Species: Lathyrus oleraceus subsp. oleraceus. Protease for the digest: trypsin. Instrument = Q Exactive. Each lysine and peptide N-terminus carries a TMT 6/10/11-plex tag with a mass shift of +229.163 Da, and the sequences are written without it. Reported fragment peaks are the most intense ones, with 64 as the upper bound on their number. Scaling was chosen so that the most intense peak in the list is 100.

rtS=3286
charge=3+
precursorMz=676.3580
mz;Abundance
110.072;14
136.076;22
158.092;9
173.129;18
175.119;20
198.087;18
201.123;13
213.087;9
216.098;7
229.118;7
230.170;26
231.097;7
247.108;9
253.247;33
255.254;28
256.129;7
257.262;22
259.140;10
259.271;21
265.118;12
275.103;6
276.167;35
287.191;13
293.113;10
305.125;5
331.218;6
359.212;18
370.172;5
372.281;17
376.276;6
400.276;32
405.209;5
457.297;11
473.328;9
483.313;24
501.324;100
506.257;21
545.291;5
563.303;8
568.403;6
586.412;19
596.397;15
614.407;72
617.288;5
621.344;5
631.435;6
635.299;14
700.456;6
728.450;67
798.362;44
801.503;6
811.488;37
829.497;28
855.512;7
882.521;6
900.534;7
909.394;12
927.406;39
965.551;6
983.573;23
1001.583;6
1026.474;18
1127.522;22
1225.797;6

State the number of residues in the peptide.
Residues: 16.

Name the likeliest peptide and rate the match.
GITINTATVEYETETR
Confidence: 99%

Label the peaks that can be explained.
  175.12 y1
  276.17 y2
  405.21 y3
  506.26 y4
  635.30 y5
  798.36 y6
  927.41 y7
  1026.47 y8
  1127.52 y9
  287.19 b1
  400.28 b2
  501.32 b3
  614.41 b4
  728.45 b5
  829.50 b6
  900.53 b7
  1001.58 b8
  158.09 y1-NH3
  259.14 y2-NH3
  617.29 y5-H2O
  909.39 y7-H2O
  483.31 b3-H2O
  596.40 b4-H2O
  811.49 b6-H2O
  882.52 b7-H2O
  983.57 b8-H2O
  372.28 a2
  473.33 a3
  586.41 a4
  700.46 a5
  801.50 a6
  173.13 internal TV-CO
  198.09 internal NT-H2O
  201.12 internal TV
  213.09 internal ET-H2O
  216.10 internal NT
  229.12 internal VE
  231.10 internal ET
  265.12 internal EY-CO
  275.10 internal EY-H2O
  293.11 internal EY
  136.08 immonium Y
  230.17 intact tag